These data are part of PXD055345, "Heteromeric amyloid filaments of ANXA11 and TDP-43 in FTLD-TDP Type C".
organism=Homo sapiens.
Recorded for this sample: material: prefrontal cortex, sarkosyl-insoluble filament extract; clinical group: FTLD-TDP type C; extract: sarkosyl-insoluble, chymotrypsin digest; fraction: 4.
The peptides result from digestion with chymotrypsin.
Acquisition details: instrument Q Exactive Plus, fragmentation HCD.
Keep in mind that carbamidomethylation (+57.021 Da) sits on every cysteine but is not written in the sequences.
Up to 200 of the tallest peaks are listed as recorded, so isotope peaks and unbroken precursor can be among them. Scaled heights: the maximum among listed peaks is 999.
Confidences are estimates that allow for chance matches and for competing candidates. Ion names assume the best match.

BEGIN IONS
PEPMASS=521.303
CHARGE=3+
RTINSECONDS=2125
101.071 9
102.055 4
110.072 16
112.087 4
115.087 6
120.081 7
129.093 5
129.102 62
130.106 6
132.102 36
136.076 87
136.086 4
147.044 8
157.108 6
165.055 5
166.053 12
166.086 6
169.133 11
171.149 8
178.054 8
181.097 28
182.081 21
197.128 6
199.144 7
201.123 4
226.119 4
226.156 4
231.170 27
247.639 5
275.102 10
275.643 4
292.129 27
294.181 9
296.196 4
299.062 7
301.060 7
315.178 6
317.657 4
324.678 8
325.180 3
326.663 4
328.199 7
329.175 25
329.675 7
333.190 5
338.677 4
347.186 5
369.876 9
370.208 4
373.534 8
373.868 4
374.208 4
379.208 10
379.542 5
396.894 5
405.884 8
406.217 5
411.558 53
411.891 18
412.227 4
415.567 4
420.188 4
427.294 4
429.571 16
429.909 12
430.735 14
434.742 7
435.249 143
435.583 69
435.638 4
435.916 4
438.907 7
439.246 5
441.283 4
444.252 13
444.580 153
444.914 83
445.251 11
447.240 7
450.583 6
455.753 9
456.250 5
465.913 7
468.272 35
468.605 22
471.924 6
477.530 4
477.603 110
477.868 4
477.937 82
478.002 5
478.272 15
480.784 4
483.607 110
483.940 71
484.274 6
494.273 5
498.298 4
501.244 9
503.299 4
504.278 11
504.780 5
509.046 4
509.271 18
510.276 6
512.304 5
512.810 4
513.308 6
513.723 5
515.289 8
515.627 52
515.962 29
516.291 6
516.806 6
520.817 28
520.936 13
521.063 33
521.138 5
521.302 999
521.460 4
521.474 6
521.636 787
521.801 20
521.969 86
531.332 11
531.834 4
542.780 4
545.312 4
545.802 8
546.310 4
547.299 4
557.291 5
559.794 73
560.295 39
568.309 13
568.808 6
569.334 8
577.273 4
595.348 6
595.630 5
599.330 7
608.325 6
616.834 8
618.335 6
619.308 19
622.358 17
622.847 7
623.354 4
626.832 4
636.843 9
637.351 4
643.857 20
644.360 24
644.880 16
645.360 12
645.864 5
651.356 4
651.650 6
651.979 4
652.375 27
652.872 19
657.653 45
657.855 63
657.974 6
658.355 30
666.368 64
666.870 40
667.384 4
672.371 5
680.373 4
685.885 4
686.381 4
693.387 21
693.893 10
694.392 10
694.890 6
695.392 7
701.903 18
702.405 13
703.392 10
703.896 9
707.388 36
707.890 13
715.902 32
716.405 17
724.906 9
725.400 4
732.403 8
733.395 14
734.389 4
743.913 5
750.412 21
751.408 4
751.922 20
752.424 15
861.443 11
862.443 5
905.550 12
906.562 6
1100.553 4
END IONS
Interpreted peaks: [(132.102, "y1 +L"), (231.170, "y2 +V"), (427.294, "y4 +PV"), (905.550, "y8"), (531.332, "y9^2 +R"), (703.392, "y12^2 +QSE"), (501.244, "b4"), (329.175, "b5^2 +R"), (455.753, "b7^2 +PR"), (504.278, "b8^2 +P"), (568.309, "b9^2 +Q"), (616.834, "b10^2 +P"), (666.368, "b11^2 +V"), (715.902, "b12^2 +V"), (447.240, "b7-NH3^2"), (559.794, "b9-NH3^2"), (608.325, "b10-NH3^2"), (657.855, "b11-NH3^2"), (707.388, "b12-NH3^2"), (515.627, "precursor-NH3^3"), (521.302, "precursor^3"), (296.196, "int(PVV)"), (101.071, "immonium Q"), (102.055, "immonium E"), (112.087, "immonium R-NH3"), (329.675, "b5^2 13C"), (504.780, "b8^2 13C"), (515.962, "precursor-NH3^3 13C"), (516.291, "precursor-NH3^3 13C2"), (521.636, "precursor^3 13C"), (521.969, "precursor^3 13C2"), (531.834, "y9^2 13C"), (560.295, "b9-NH3^2 13C"), (568.808, "b9^2 13C"), (658.355, "b11-NH3^2 13C"), (666.870, "b11^2 13C"), (703.896, "y12^2 13C"), (707.890, "b12-NH3^2 13C"), (716.405, "b12^2 13C")]
Possible peptides:
- RQSERPRPQPVVL	99%
Matched intensity: 52%
Bond coverage: 9 of 12
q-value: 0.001
Source protein: Ras/Rap GTPase-activating protein SynGAP (SYNGAP1, Q96PV0)
Protein positions: 736-748
Precursor neutral mass: 1560.887 Da
Peptide ends: one end was not made by the enzyme
Order not shown by the fragments: Q2-E4, P6-R7